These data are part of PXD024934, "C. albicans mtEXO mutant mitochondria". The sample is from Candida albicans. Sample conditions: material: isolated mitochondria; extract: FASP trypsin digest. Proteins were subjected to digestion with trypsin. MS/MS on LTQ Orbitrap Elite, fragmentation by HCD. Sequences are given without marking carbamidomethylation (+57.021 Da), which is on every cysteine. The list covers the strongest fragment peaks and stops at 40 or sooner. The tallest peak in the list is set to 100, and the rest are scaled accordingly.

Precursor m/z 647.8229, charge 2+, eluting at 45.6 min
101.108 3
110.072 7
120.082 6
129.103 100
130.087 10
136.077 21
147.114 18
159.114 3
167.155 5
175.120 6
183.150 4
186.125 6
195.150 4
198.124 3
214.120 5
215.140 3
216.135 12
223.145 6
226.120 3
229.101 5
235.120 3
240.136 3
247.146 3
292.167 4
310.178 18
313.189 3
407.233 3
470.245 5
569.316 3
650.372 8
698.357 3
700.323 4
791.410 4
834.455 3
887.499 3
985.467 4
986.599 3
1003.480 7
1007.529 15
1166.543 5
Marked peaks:
147.11: y1
310.18: y2
700.32: y6
1003.48: y9
1166.54: y10
292.17: b2
985.47: b9
129.10: y1-H2O
130.09: y1-NH3
101.11: a1
120.08: imm. F
136.08: imm. Y
First choice: KYGFVSTSDYK (high)
Modified residues: none
Molecular formula: C60H87N13O19
Mass error: +5.5 ppm
Source protein: B30.2/SPRY domain-containing protein (CAALFM_C703890CA, A0A1D8PRG7)
Species: Candida albicans
Observed mass: 1293.631 Da